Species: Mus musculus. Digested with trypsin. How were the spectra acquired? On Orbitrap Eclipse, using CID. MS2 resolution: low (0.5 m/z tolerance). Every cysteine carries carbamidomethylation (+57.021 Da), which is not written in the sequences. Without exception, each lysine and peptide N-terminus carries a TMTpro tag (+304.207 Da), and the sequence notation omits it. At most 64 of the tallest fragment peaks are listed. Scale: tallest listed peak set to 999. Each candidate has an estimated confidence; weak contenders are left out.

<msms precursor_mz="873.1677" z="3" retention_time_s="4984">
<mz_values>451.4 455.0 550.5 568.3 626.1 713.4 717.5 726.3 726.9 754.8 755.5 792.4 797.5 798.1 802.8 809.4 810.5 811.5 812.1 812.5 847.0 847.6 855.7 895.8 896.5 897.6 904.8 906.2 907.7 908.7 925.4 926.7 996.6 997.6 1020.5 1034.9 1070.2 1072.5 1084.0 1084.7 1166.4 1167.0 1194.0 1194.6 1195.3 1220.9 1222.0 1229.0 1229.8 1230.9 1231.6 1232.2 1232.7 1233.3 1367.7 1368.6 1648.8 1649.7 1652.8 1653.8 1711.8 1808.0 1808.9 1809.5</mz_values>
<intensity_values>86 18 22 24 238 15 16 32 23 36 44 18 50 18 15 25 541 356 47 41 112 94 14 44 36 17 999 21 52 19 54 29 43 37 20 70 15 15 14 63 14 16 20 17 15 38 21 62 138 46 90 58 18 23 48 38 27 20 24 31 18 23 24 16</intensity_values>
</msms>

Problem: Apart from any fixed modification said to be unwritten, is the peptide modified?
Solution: No modifications to list.

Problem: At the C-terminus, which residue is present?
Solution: Lysine [K].

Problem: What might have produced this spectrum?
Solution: GLKPMDSNGLADPYVK
Reliability: high

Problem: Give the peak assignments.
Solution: 451.4 = y1, 550.5 = y2, 810.5 = y4, 925.4 = y5, 996.6 = y6, 1367.7 = y10, 907.7 = b3, 568.3 = b5 2+, 626.1 = b6 2+, 726.3 = b8 2+, 754.8 = b9 2+, 847.0 = b11 2+, 1808.0 = b12, 904.8 = b12 2+, 908.7 = b3 isotope, 1368.6 = y10 isotope, 1808.9 = b12 isotope

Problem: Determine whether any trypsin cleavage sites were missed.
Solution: Missed sites: 0.

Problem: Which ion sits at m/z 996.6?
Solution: Ion: y6. m/z: 996.6. Corresponds to the last 6 residues (ADPYVK), charge 1+.